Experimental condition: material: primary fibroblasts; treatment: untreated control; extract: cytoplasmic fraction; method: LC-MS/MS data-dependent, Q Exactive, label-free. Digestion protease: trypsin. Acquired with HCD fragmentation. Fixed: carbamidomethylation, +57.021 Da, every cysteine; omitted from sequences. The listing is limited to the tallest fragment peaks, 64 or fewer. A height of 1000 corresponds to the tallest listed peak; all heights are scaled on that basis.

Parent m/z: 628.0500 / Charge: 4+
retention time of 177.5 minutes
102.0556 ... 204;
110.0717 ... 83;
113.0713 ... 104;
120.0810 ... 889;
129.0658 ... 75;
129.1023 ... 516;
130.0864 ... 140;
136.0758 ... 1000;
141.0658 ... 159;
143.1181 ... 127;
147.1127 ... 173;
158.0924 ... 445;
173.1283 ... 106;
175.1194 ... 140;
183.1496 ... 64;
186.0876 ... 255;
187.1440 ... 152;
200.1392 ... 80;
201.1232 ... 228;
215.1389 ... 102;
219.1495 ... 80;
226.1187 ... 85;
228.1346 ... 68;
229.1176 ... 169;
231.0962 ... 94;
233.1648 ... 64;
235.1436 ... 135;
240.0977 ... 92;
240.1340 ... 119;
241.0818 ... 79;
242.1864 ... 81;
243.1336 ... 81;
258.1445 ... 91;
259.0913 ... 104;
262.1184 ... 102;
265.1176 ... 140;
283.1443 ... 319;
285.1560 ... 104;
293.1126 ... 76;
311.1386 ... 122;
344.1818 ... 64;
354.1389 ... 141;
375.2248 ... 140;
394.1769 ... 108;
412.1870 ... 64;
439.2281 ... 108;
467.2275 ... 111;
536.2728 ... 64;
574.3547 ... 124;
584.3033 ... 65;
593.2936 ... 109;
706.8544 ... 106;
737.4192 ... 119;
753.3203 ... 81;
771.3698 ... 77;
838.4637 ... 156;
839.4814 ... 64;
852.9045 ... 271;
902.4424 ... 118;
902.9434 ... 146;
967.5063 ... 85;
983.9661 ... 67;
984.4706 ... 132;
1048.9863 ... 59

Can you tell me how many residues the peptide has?
20 residues.

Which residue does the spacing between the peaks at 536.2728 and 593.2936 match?
Peak-to-peak difference 57.0208; matches glycine (G), residue mass 57.0215.

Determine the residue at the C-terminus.
That is lysine (K).

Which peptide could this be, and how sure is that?
NAVEEYVYEFRDKLCGPYEK
Confidence: 99%

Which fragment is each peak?
y1 +K: 147.1127
y4 +PYE: 536.2728
y5 +G: 593.2936
y6 +C: 753.3203
y11²⁺: 706.8544
y12²⁺ +E: 771.3698
y13²⁺ +Y: 852.9045
y14²⁺ +V: 902.4424
y15²⁺ +Y: 983.9661
b2 +NA: 186.0876
b3 +V: 285.1560
y1-H2O: 129.1023
y1-NH3: 130.0864
y2-H2O: 258.1445
a2: 158.0924
internal VE-CO: 201.1232
internal VE: 229.1176
internal EE-CO: 231.0962
internal EE-H2O: 241.0818
internal KL: 242.1864
internal EE: 259.0913
internal EY-CO: 265.1176
internal EY: 293.1126
imm(E): 102.0556
imm(F): 120.0810
imm(Y): 136.0758
y14²⁺ 13C: 902.9434
y15²⁺ 13C: 984.4706

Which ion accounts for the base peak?
Identity of m/z 136.0758: imm(Y) - the immonium ion of tyrosine.

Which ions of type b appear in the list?
b2 and b3.

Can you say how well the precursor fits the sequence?
The computed m/z is 628.0481; the error is therefore +3.1 ppm.

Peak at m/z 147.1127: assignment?
m/z 147.1127 = y1; the last residue (K), charge 1+.